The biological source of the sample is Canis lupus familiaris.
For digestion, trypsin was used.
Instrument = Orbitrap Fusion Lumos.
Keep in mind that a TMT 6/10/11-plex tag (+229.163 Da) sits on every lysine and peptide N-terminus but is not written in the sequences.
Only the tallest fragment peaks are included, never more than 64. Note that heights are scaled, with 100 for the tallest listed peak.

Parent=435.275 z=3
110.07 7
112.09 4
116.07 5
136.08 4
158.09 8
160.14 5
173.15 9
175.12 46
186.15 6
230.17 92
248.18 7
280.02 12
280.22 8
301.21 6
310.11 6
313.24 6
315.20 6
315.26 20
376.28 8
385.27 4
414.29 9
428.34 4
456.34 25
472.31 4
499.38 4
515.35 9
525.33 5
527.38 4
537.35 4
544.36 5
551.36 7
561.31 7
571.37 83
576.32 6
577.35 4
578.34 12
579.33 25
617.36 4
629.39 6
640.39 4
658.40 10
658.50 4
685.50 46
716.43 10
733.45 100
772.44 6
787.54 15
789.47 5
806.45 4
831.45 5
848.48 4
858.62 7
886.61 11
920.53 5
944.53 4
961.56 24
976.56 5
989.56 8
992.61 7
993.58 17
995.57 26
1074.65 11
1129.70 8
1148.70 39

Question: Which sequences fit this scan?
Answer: ILDSNKR
Est. probability: 0.99

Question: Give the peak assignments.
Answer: 733.45 y4; 230.17 intact tag; 571.37 b3; 175.12 y1; 456.34 b2; 961.56 y6; 315.26 a1; 658.40 b4; 716.43 y4-NH3; 515.35 y2-NH3; 158.09 y1-NH3; 1129.70 b6; 315.20 y3-NH3++; 772.44 b5; 629.39 y3-NH3; 831.45 y5-NH3; 640.39 b4-H2O; 112.09 Imm-R-NH3; 428.34 a2; 472.31 NK internal; 848.48 y5